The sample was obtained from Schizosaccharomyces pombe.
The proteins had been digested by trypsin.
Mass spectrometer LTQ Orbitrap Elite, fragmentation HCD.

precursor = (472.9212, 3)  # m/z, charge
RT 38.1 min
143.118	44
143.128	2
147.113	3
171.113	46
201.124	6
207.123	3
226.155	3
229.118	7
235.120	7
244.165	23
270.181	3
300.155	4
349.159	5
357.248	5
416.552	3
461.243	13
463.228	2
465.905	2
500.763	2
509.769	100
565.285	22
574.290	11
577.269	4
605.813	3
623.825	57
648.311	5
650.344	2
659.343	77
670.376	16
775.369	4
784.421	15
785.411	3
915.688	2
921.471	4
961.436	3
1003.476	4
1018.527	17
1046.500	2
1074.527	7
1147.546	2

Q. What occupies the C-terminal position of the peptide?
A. Lysine, written K.

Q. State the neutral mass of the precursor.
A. The m/z less the proton mass (1.00728), all multiplied by 3, is 1415.742 Da.

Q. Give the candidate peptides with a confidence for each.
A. VAVEPHNPSELPK
Probability: 99%

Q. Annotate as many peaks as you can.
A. a2 at 143.118 | y1 at 147.113 | b2 at 171.113 | internal VE-CO at 201.124 | internal PH-CO at 207.123 | y2-H2O at 226.155 | internal VE at 229.118 | internal PH at 235.120 | y2 at 244.165 | b3 at 270.181 | internal AVE at 300.155 | internal PHN at 349.159 | y3 at 357.248 | y8++ at 461.243 | internal VEPH at 463.228 | y9-H2O++ at 500.763 | y9++ at 509.769 | y10-H2O++ at 565.285 | y10++ at 574.290 | y11++ at 623.825 | y12-H2O++ at 650.344 | y12++ at 659.343 | y6 at 670.376 | y7 at 784.421 | y8 at 921.471 | y9 at 1018.527

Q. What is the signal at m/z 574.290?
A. Peak m/z 574.290 -> y10++: the last 10 residues (EPHNPSELPK), charge 2+.

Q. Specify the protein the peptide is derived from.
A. Pre-mRNA-splicing factor cwf10 (cwf10, O94316), residues 604 to 616.

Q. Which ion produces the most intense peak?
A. The annotation at m/z 509.769 is y9++, which stands for the last 9 residues (PHNPSELPK), charge 2+.

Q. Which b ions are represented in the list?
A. b2 and b3.